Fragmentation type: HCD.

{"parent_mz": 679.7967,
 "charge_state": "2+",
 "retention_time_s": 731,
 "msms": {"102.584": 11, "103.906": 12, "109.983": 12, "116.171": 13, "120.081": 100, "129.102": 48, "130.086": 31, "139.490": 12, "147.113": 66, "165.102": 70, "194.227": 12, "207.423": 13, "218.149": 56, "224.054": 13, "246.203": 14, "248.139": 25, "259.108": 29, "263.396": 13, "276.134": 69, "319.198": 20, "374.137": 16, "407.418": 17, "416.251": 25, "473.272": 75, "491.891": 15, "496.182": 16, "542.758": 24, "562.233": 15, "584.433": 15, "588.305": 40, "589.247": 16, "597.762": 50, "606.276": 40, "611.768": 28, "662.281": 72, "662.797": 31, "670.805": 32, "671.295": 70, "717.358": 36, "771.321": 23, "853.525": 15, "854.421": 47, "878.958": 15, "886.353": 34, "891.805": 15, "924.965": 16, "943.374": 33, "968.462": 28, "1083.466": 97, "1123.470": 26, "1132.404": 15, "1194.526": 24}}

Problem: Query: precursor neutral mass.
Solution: 1357.579 Da; that is (m/z − 1.00728) times 2.

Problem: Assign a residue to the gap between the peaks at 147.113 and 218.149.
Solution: The separation is 71.036, consistent with alanine (A) at residue mass 71.037.

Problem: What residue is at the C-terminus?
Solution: Lysine, symbol K.

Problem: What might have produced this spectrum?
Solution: FQDNHEDGPTAK
ID confidence: very likely

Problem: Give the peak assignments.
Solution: {"147.113": "y1+", "218.149": "y2+", "319.198": "y3+", "416.251": "y4+", "473.272": "y5+", "588.305": "y6+", "1083.466": "y10+", "606.276": "y11++", "276.134": "b2+", "129.102": "y1-H2O+", "130.086": "y1-NH3+", "597.762": "y11-NH3++", "259.108": "b2-NH3+", "374.137": "b3-NH3+", "562.233": "b10-H2O++", "248.139": "a2+", "670.805": "parent-H2O++", "671.295": "parent-NH3++", "496.182": "int DNHE", "120.081": "imm(F)"}

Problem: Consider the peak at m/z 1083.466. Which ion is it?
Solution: The peak at m/z 1083.466 is y10+: the last 10 residues (DNHEDGPTAK), charge 1+.

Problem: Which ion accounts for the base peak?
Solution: Peak at m/z 120.081, assigned imm(F): the immonium ion of phenylalanine.

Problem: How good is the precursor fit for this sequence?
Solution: Against the calculated m/z of 679.8022, the error is -8.1 ppm.